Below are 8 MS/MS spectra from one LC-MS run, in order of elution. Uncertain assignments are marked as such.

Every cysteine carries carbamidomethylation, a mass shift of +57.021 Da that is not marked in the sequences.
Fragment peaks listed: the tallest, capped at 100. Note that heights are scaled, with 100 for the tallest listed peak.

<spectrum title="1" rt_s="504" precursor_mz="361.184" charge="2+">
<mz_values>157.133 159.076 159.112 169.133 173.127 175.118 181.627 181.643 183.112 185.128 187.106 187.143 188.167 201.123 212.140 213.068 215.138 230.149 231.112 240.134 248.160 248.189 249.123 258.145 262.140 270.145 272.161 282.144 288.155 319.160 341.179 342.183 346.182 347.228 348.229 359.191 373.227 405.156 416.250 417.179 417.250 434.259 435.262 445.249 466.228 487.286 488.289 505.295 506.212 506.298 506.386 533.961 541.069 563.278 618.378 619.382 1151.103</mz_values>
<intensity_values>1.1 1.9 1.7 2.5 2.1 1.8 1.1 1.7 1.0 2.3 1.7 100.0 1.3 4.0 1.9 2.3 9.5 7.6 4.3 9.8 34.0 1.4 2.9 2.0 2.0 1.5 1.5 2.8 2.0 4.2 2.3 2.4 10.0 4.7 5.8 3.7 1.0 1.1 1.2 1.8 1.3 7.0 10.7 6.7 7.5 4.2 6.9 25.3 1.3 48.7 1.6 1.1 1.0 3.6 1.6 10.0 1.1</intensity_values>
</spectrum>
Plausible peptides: unassigned

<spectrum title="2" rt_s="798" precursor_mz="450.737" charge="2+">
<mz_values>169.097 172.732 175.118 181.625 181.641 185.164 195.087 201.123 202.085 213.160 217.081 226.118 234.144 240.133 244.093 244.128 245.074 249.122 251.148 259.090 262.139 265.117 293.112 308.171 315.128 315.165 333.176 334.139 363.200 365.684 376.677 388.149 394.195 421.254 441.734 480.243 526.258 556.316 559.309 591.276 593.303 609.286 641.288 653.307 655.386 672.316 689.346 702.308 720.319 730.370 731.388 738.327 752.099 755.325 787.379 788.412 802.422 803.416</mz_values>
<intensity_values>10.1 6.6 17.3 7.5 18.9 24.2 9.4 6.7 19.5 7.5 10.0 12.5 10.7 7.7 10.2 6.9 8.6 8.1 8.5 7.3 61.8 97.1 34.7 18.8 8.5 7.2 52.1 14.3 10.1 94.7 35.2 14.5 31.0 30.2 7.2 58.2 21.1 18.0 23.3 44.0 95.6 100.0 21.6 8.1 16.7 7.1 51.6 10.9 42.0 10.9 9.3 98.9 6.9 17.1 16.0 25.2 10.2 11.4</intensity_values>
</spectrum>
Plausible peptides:
1) LGHGDVFR	fair
Peak annotations:
  593.303 y5+
  365.684 y6++
  394.195 y7++
  421.254 y3+
  308.171 b3+
  175.118 y1+
  787.379 y7+
  441.734 p-H2O++

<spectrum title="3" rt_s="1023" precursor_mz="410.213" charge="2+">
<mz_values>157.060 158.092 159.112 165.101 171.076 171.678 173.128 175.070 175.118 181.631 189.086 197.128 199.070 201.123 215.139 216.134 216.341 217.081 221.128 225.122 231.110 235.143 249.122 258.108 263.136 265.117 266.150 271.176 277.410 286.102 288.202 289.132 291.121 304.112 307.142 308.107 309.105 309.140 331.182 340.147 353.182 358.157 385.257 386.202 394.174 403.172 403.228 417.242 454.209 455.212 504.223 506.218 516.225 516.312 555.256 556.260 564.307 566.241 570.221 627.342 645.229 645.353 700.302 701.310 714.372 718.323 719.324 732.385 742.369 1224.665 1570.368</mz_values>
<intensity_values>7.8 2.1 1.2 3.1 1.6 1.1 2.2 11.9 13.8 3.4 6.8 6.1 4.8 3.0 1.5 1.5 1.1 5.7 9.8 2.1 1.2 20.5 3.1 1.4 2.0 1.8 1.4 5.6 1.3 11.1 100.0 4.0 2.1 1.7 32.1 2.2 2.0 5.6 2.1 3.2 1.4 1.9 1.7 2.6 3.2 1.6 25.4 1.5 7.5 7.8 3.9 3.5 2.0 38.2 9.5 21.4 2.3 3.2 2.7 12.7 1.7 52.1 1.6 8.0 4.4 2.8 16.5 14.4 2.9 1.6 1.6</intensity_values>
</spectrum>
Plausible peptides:
1) SEVTDLR	fair
Peak annotations:
  288.202 y2+
  403.228 y3+
  732.385 y6+
  175.118 y1+
  189.086 a2+
  217.081 b2+
  271.176 y2-NH3+
  199.070 b2-H2O+
  714.372 y6-H2O+
  386.202 y3-NH3+
  158.092 y1-NH3+

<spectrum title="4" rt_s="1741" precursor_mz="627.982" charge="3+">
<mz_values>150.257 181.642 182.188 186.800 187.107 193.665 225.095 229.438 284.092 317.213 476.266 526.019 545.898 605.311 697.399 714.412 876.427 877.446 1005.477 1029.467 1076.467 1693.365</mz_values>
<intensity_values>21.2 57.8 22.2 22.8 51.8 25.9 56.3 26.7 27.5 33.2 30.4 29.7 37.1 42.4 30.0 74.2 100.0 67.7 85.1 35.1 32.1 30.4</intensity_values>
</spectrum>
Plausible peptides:
1) KVVVSNSYEGDVESIEK	good
Cleavages seen: 5 of 16; From protein: Serine/threonine-protein kinase VPS15 (VPS15, P22219); Protein's organism: Saccharomyces cerevisiae
Peak annotations:
  876.427 y8+
  1005.477 y9+
  714.412 b7+
  605.311 y5+
  476.266 y4+

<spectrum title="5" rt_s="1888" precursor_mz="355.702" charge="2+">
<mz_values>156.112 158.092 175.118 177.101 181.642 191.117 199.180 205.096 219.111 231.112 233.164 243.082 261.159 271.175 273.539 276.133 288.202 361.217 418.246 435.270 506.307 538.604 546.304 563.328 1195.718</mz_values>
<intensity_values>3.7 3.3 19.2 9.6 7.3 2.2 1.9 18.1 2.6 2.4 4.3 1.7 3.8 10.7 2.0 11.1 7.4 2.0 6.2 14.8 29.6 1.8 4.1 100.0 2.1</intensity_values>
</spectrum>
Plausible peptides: none found

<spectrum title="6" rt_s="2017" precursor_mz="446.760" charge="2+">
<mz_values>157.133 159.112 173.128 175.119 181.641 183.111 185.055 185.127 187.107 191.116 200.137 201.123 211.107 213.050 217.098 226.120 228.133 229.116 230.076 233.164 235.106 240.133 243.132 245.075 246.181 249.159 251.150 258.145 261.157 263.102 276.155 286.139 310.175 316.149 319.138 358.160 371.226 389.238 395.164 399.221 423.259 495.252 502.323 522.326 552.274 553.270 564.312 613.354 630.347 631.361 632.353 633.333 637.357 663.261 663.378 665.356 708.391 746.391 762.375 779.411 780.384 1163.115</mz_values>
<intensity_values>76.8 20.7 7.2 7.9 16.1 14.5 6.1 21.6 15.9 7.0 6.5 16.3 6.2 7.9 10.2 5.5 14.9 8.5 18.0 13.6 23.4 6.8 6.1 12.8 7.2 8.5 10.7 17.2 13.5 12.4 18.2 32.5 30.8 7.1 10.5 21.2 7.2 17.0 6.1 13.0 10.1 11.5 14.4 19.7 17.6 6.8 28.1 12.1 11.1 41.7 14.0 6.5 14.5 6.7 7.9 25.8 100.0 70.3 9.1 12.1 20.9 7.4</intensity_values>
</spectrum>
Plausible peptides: unassigned

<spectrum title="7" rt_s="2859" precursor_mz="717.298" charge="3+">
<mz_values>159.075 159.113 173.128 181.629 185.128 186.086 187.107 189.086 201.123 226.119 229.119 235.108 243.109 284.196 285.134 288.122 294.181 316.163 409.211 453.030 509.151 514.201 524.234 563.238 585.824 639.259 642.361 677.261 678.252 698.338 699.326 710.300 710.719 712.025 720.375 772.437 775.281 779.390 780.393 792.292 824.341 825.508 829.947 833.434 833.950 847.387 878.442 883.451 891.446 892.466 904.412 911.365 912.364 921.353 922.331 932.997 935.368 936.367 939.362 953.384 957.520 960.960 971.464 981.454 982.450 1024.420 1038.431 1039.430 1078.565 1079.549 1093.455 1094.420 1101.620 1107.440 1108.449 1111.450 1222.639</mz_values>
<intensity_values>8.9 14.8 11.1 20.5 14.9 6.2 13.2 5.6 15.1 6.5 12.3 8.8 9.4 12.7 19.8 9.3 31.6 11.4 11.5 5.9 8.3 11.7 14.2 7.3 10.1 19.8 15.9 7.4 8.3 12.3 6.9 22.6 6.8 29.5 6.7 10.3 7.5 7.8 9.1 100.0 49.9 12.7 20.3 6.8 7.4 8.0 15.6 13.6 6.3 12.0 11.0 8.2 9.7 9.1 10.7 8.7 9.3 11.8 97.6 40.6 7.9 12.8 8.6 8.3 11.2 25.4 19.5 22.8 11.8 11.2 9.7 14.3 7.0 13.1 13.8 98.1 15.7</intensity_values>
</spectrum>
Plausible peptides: not identified

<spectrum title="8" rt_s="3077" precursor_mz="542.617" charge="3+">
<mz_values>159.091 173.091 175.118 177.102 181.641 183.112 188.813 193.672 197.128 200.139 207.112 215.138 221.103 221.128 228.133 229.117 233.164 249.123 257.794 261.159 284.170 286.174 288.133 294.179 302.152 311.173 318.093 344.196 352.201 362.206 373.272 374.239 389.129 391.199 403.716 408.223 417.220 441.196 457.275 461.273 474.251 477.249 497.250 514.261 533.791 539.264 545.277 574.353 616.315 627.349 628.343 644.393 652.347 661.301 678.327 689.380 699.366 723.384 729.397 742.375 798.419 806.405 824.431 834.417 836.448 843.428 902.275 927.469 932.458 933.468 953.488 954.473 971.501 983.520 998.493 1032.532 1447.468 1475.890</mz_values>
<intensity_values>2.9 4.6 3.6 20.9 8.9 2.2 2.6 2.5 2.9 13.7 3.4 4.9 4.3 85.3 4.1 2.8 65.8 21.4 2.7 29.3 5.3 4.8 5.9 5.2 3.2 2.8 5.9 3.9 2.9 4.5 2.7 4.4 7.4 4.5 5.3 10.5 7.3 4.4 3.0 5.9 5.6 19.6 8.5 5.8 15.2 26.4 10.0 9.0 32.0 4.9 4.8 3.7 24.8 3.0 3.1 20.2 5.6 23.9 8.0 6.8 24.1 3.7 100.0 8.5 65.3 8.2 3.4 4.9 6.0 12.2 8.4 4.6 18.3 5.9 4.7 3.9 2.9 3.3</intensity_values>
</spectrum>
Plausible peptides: unidentified

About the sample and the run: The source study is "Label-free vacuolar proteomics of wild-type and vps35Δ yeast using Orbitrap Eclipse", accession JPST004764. Taxon: Saccharomyces cerevisiae. Sample details: strain: BY4741; material: isolated vacuoles; genotype: vps35 deletion; time: stationary phase. Peptides were produced with trypsin as the protease. MS2 spectra: HCD, acquired on Orbitrap Eclipse.